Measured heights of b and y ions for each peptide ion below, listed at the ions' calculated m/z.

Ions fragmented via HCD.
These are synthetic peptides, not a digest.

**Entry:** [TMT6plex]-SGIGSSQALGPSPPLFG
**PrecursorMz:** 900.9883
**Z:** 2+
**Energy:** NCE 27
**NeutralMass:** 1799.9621
223.108 4 (y2+)
433.245 8 (y4+)
530.297 100 (y5+)
714.382 8 (y7+)
771.404 17 (y8+)
846.452 5 (b7+)
917.489 29 (b8+)
1030.573 65 (b9+)
1087.594 40 (b10+)
1271.679 84 (b12+)
//

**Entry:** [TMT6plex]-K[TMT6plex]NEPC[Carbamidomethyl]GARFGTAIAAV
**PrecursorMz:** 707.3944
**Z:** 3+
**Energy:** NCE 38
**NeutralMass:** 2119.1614
118.086 56 (y1+)
189.123 69 (y2+)
260.160 5 (y3+)
294.218 11 (b1++)
351.239 19 (b2++)
415.760 84 (b3++)
464.287 7 (b4++)
544.302 10 (b5++)
572.813 8 (b6++)
587.428 12 (b1+)
608.331 10 (b7++)
686.382 9 (b8++)
788.427 4 (b10++)
838.951 43 (b11++)
874.469 100 (b12++)
931.011 49 (b13++)
966.530 30 (b14++)
1002.048 5 (b15++)
1033.579 4 (y11+)
1193.609 3 (y12+)
1290.662 19 (y13+)
1419.705 2 (y14+)
1533.748 2 (y15+)
//

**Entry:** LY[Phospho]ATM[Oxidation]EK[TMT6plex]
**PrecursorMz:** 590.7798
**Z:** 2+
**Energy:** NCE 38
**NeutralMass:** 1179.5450
357.121 100 (b2+)
376.276 46 (y1+)
377.204 9 (y4++)
412.723 2 (y5++)
428.158 31 (b3+)
505.318 52 (y2+)
529.206 6 (b4+)
652.354 22 (y3+)
753.401 19 (y4+)
824.439 23 (y5+)
1067.468 4 (y6+)
//